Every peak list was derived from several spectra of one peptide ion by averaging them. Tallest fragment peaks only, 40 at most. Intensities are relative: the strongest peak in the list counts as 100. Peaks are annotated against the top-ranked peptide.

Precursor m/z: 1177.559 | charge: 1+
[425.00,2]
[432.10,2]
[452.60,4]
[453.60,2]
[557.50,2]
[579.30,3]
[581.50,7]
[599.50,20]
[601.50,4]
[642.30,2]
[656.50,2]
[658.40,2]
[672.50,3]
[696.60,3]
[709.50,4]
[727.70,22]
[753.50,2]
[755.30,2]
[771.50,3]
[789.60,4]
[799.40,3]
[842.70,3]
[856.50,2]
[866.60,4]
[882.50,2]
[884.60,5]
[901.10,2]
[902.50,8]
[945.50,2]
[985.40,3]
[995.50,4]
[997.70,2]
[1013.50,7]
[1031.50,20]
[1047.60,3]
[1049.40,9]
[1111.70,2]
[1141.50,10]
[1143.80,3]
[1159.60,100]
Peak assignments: 1159.60 precursor-H2O, 727.70 y6, 1031.50 b9, 599.50 y5
Suggested sequence: ECCDKPLLEK (almost certain, 99%)
Mods: none
Chemical formula: C49H84N12O17S2
Matched intensity: 56%
Bonds covered: 3 of 9
From protein: Albumin (ALB, P02769)

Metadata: Sample species: Bos taurus. MS/MS fragmentation: CID. Fragment m/z values are accurate only to about 0.5.